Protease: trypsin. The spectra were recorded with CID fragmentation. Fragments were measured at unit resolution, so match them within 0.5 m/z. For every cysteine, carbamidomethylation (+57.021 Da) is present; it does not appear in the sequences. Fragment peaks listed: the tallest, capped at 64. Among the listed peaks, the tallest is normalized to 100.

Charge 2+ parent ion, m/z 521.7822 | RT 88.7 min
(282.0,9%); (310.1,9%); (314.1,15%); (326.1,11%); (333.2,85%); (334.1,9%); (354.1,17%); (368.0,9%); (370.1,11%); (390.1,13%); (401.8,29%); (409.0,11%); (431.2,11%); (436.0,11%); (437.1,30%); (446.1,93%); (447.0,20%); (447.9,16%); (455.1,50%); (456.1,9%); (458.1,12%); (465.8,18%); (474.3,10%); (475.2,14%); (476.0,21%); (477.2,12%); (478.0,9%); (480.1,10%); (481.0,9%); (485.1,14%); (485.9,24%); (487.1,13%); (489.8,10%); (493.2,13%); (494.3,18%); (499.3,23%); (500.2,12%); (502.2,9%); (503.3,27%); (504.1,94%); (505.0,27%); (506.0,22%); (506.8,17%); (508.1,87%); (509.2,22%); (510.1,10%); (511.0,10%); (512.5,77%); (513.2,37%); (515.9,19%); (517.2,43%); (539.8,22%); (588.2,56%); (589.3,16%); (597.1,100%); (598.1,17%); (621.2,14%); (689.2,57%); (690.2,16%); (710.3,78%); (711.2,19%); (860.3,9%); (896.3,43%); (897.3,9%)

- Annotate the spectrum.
  333.2,y2 +WK
446.1,y3 +L
517.2,y4 +A
588.2,y5 +A
689.2,y6 +T
401.8,y7++ +I
354.1,b3 +[Gln->pyro-Glu]-QEI
455.1,b4 +T
597.1,b6 +AA
710.3,b7 +L
896.3,b8 +W
437.1,b4-H2O
326.1,a3
512.5,parent-H2O++
447.0,y3 isotope
456.1,b4 isotope
589.3,y5 isotope
598.1,b6 isotope
690.2,y6 isotope
711.2,b7 isotope
897.3,b8 isotope

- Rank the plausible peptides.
  [Gln->pyro-Glu]-QEITAALWK
Confidence: near certain
Also possible: nothing close

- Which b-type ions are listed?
  b3, b4, b6, b7 and b8.